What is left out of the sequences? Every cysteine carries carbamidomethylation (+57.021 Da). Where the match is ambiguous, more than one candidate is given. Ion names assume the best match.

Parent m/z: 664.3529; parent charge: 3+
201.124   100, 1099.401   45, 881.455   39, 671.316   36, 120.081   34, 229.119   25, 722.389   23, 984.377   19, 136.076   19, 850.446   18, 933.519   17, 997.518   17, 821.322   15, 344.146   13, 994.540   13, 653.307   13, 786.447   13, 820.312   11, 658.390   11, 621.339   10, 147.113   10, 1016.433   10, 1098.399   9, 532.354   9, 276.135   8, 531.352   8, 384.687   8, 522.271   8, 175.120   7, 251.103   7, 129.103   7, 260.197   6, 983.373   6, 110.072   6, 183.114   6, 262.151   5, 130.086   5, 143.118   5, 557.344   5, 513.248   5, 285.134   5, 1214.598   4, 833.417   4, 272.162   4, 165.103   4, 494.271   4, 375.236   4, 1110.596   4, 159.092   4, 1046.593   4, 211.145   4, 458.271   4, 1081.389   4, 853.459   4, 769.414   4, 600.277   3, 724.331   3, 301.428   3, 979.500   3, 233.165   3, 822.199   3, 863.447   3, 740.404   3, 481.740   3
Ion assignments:
175.120,y1 +R
262.151,y2 +S
375.236,y3 +I
522.271,y4 +M[Oxidation]
621.339,y5 +V
722.389,y6 +T
850.446,y7 +Q
997.518,y8 +F
1110.596,y9 +I
285.134,b2 +HF
513.248,b4 +EV
600.277,b5 +S
671.316,b6 +A
384.687,b7^2 +P
881.455,b8 +L
994.540,b9 +I
458.271,y4-64
557.344,y5-64
658.390,y6-64
786.447,y7-64
833.417,y7-17
933.519,y8-64
979.500,y8-18
653.307,b6-18
863.447,b8-18
853.459,a8
110.072,immonium H
120.081,immonium F
Putative IDs: {"HFEVSAPLIFQTVM[Oxidation]ISR": "99%"}
PTMs: oxidation on M14
Theoretical neutral mass: 1990.0346 Da
Precursor error: +1.1 ppm
Cleavages seen: 14 of 16
Source protein: Ester hydrolase C11orf54 homolog (zgc:85789, Q6NWE0)
Taxon: Danio rerio
Neutral mass: 1990.037 Da
Residues the ladder does not order: H1-F2, E3-V4

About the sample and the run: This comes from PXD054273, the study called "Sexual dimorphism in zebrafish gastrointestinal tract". Sample: Danio rerio. Sample conditions: material: gastrointestinal tract. enzyme=trypsin. Mass spectrometer Q Exactive HF, fragmentation HCD.